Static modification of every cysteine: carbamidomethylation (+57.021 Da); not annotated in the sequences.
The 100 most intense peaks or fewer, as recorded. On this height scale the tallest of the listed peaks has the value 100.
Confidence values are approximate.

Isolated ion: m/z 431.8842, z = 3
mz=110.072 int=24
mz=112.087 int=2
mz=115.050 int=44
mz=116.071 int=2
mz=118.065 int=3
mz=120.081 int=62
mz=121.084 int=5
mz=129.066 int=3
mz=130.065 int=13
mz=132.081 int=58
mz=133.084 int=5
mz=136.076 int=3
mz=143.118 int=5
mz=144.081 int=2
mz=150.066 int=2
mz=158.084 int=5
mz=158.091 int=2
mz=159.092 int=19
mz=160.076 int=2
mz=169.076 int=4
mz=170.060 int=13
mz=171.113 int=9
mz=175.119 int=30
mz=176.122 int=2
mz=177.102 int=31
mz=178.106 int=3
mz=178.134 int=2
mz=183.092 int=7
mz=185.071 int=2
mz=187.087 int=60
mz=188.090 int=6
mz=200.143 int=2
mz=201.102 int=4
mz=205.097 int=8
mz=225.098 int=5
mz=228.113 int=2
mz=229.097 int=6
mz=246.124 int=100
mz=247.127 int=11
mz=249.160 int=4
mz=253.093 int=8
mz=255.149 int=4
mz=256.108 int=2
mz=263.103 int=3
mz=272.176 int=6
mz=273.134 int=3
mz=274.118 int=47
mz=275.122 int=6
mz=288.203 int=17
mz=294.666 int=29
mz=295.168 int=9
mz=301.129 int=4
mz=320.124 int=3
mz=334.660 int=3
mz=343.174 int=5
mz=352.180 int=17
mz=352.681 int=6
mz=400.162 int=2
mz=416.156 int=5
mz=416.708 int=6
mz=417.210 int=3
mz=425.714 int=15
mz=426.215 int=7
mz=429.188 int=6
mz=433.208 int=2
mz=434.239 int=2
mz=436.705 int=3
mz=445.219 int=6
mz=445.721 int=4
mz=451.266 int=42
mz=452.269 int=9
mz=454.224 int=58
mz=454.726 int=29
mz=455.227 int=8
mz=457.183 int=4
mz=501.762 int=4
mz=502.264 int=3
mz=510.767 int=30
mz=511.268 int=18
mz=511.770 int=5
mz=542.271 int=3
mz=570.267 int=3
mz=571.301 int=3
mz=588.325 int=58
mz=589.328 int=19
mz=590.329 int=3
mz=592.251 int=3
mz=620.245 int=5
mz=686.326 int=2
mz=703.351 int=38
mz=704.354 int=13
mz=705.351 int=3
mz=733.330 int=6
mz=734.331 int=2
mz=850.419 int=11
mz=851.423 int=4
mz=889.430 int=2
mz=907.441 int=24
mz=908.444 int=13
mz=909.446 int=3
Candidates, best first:
1) SWLGFDHYIR [confident, 99%]
Modifications: none | Calculated mass: 1292.6302 Da | Precursor mass error: +0.4 ppm | Intensity explained: 76% | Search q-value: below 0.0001 | Source protein: Tumor necrosis factor ligand superfamily member 10 (A0A8C4H9Z6) | Residues: 50-59 | Measured neutral mass: 1292.631 Da | Order not shown by the fragments: S1-W2
Peaks accounted for:
246.124	a2+
120.081	imm F
454.224	y7++
588.325	y4+
274.118	b2+
451.266	y3+
703.351	y5+
177.102	internal GF-CO
510.767	y8++
175.119	y1+
294.666	y4++
454.726	y7++ M+1
907.441	y7+
110.072	imm H
589.328	y4+ M+1
159.092	imm W
511.268	y8++ M+1
288.203	y2+
352.180	y5++
425.714	y6++
704.354	y5+ M+1
908.444	y7+ M+1
850.419	y6+
247.127	a2+ M+1
452.269	y3+ M+1
295.168	y4++ M+1
171.113	internal LG
253.093	internal DH
205.097	internal GF
455.227	y7++ M+2
426.215	y6++ M+1
445.219	y7-H2O++
352.681	y5++ M+1
275.122	b2+ M+1
416.708	y6-H2O++
121.084	imm F M+1
143.118	internal LG-CO
225.098	internal DH-CO
343.174	y5-H2O++
416.156	internal DHY
511.770	y8++ M+2
457.183	internal GFDH
301.129	internal HY
501.762	y8-H2O++
445.721	y7-H2O++ M+1
851.423	y6+ M+1
263.103	internal FD
320.124	internal GFD
590.329	y4+ M+2
178.106	internal GF-CO M+1
909.446	y7+ M+2
136.076	imm Y
417.210	y6-H2O++ M+1
502.264	y8-H2O++ M+1
571.301	y4-NH3+
273.134	internal HY-CO
433.208	internal LGFD
158.091	y1-NH3+
256.108	b2-H2O+
400.162	internal FDH
686.326	y5-NH3+
434.239	y3-NH3+
176.122	y1+ M+1
112.087	imm R-NH3
889.430	y7-H2O+

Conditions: Taxon: Dicentrarchus labrax. Conditions of this sample: material: liver; time: 85 days of feeding. Proteins were cut into peptides with trypsin. MS used: Q Exactive.